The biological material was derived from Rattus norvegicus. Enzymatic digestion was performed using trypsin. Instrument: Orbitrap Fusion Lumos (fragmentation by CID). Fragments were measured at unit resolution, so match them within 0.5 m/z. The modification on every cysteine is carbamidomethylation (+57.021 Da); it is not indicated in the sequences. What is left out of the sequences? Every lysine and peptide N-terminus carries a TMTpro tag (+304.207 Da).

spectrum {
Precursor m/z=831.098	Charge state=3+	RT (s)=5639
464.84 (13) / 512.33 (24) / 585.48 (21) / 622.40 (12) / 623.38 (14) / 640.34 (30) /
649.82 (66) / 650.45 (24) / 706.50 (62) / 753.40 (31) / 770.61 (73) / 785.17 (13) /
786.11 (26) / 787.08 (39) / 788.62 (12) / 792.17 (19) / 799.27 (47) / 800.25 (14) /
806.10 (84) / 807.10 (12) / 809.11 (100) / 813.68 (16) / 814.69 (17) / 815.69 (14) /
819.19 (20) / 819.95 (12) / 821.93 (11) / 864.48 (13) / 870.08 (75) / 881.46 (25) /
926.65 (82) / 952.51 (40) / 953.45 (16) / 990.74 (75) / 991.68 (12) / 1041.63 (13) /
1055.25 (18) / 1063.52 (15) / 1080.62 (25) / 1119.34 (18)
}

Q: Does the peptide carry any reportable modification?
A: No, none to report.

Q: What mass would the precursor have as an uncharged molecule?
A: M = (m/z − 1.00728) × 3 = 2490.272 Da.

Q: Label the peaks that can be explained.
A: 512.33 -> y4+; 640.34 -> y5+ +Q; 753.40 -> y6+ +I; 881.46 -> y7+ +Q; 952.51 -> y8+ +A; 1080.62 -> y9+ +Q; 464.84 -> b5++; 1041.63 -> b6+ +I; 585.48 -> b7++ +Q; 649.82 -> b8++ +E; 706.50 -> b9++ +L; 770.61 -> b10++ +Q; 806.10 -> b11++ +A; 870.08 -> b12++ +Q; 926.65 -> b13++ +I; 990.74 -> b14++ +Q; 1055.25 -> b15++ +E; 1119.34 -> b16++ +Q; 622.40 -> y5-H2O+; 864.48 -> y7-NH3+; 1063.52 -> y9-NH3+; 953.45 -> y8+ 13C

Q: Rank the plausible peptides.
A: LHDEEIQELQAQIQEQHV, probability 99%